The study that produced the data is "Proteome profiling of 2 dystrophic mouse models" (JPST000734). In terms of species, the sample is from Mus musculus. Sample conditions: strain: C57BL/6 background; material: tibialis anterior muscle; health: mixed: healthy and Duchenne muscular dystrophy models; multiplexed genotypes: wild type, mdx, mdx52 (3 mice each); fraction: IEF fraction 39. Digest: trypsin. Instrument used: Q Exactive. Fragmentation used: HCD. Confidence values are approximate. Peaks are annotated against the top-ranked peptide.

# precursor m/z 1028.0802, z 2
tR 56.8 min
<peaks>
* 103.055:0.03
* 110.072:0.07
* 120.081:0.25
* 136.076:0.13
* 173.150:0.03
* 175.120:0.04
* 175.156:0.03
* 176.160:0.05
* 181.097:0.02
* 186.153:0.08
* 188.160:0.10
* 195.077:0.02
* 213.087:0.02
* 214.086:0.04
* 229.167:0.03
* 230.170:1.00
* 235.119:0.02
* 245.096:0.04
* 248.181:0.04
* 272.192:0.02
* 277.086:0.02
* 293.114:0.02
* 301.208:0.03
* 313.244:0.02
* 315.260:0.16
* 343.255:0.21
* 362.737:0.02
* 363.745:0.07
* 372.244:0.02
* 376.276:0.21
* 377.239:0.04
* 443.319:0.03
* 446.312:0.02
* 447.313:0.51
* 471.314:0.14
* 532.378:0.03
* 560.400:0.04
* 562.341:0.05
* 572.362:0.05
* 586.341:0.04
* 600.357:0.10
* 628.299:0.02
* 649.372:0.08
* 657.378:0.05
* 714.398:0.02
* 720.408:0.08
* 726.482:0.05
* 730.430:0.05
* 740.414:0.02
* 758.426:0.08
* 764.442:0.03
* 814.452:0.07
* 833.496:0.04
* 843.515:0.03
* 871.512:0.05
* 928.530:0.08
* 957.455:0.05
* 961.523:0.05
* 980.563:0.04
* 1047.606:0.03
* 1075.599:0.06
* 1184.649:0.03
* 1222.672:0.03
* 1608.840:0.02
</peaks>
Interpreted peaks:
| m/z | ion |
|---|---|
| 120.081 | imm. F |
| 230.170 | whole tag |
| 315.260 | a1 |
| 343.255 | b1 |
| 376.276 | y1 |
| 443.319 | a2 |
| 447.313 | y2 |
| 471.314 | b2 |
| 562.341 | y3 |
| 572.362 | a3 |
| 600.357 | b3 |
| 649.372 | y4 |
| 657.378 | b4 |
| 720.408 | y5 |
| 730.430 | a5 |
| 740.414 | b5-H2O |
| 758.426 | b5 |
| 833.496 | y6 |
| 843.515 | a6 |
| 871.512 | b6 |
| 928.530 | b7 |
| 980.563 | y7 |
| 1047.606 | a8 |
| 1075.599 | b8 |
| 1184.649 | y9 |
| 1222.672 | b9 |
| 1608.840 | b13 |
Candidate sequences: {"[TMT6plex]-IQEGTLGFFIASDAK[TMT6plex]": "99%"}
Modifications: a TMT 6/10/11-plex tag on the N-terminus and a TMT 6/10/11-plex tag on K15; Bond coverage: 14 of 14; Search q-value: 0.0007; From protein: Calcium-activated potassium channel subunit alpha-1 (Kcnma1, Q08460); Position in protein: 658-672